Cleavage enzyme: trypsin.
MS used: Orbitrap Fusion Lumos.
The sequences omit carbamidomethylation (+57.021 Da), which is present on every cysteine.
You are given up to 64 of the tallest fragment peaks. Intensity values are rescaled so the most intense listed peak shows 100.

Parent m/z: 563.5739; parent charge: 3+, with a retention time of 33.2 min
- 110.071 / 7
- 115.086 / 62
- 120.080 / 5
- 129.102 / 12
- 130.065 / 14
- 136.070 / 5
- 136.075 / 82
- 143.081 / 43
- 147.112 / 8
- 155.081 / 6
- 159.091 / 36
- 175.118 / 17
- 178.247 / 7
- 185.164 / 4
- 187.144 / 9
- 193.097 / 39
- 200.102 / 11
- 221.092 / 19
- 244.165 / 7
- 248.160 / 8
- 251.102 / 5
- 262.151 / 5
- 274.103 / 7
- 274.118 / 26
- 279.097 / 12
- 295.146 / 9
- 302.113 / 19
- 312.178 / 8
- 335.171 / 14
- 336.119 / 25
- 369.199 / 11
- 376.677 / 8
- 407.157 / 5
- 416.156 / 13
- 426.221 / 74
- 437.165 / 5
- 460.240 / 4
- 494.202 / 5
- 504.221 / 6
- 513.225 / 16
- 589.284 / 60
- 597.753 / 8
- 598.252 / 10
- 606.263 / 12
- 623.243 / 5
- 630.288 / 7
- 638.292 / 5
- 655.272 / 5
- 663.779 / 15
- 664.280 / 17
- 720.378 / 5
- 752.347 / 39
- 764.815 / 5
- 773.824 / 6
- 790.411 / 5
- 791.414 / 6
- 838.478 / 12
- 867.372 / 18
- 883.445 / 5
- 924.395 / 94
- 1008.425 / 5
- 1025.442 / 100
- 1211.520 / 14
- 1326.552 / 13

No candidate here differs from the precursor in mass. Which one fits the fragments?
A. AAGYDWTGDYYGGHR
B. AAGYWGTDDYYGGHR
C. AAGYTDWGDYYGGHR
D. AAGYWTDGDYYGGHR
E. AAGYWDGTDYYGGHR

Chosen: A (AAGYDWTGDYYGGHR). Number of matched b and y ions: 20 for A, 15 for B, 15 for C, 15 for D and 17 for E.

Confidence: confident, 99%
Ion assignments: 1025.442: y(9), 924.395: y(8), 136.075: immonium Y, 426.221: y(4), 115.086: a(2), 589.284: y(5), 143.081: b(2), 193.097: internal GY-CO, 752.347: y(6), 159.091: immonium W, 274.118: internal DW-CO, 336.119: internal GYD, 302.113: internal DW, 221.092: internal GY, 867.372: y(7), 175.118: y(1), 664.280: b(6), 513.225: y(9)(2+), 663.779: y(11)(2+), 1211.520: y(10), 1326.552: y(11), 606.263: y(10)(2+), 279.097: internal YD, 200.102: b(3), 369.199: y(3), 598.252: y(10)-NH3(2+)+i, 295.146: y(5)(2+), 597.753: y(10)-NH3(2+), 376.677: y(6)(2+), 312.178: y(2), 274.103: internal TGD, 110.071: immonium H, 504.221: y(9)-H2O(2+), 773.824: y(13)(2+), 655.272: y(11)-NH3(2+), 1008.425: y(9)-NH3, 764.815: y(13)-H2O(2+), 407.157: internal AGYD, 251.102: internal YD-CO, 437.165: internal TGDY